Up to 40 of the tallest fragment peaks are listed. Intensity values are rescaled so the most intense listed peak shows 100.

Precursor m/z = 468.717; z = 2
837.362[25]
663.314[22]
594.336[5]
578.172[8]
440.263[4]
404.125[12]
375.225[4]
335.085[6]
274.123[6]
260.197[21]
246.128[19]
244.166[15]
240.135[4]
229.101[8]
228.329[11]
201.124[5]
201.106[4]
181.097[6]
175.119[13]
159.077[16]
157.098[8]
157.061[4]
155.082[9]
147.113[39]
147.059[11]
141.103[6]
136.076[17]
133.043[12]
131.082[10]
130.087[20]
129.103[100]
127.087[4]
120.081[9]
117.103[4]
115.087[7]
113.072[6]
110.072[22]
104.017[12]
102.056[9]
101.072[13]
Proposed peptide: VC(pam)C(cam)QDIK (high)
PTMs: propionamide on C2 and carbamidomethylation on C3
Chemical formula: C37H65N11O13S2
Intensity explained: 56%
Bonds covered: 5 of 6
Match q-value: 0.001
Protein: pre-rRNA 2'-O-ribose RNA methyltransferase FTSJ3 (Ftsj3, Q9DBE9)
Protein's organism: Mus musculus
Neutral mass: 935.419 Da
What each peak is: 101.072 = imm Q; 129.103 = y1-H2O; 130.087 = y1-NH3; 133.043 = imm C(cam); 147.113 = y1; 246.128 = a2; 260.197 = y2; 274.123 = b2; 375.225 = y3; 404.125 = int C(cam)QD; 578.172 = int C(pam)C(cam)QD; 663.314 = y5; 837.362 = y6

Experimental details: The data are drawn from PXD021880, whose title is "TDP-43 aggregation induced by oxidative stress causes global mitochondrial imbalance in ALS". The sample comes from Mus musculus. For digestion, trypsin was used. Instrument used: Q Exactive HF. Charge deconvolution was applied to those fragments whose charge was readable.